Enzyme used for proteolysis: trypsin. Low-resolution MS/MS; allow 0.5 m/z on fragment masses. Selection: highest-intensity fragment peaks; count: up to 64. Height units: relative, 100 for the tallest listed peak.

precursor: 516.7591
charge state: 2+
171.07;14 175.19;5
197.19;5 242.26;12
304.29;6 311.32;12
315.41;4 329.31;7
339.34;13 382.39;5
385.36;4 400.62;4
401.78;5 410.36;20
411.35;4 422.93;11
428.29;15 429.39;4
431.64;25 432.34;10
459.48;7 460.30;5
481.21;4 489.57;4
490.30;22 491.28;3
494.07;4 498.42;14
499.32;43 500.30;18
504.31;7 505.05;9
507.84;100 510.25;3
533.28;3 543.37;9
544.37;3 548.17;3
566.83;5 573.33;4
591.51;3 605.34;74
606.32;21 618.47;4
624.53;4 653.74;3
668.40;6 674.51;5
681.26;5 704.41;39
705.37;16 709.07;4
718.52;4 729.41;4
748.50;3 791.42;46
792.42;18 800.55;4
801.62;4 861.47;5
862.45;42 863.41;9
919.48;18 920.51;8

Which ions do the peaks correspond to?
175.19,y1 +R
304.29,y2 +E
490.30,y3 +W
605.34,y4 +D
704.41,y5 +V
791.42,y6 +S
862.45,y7 +A
919.48,y8 +G
171.07,b2 +LG
242.26,b3 +A
329.31,b4 +S
428.29,b5 +V
543.37,b6 +D
729.41,b7 +W
422.93,y7-H2O 2+
311.32,b4-H2O
410.36,b5-H2O
507.84,precursor-H2O 2+
411.35,b5-H2O isotope
429.39,b5 isotope
491.28,y3 isotope
544.37,b6 isotope
606.32,y4 isotope
705.37,y5 isotope
792.42,y6 isotope
863.41,y7 isotope
920.51,y8 isotope

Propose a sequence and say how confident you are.
LGASVDWER, very high

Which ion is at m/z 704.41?
The signal at m/z 704.41 is annotated y5: the last 5 residues (VDWER), charge 1+.

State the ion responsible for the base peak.
m/z 507.84 = precursor-H2O 2+; the whole peptide after loss of water.

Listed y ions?
y1, y2, y3, y4, y5, y6, y7 and y8.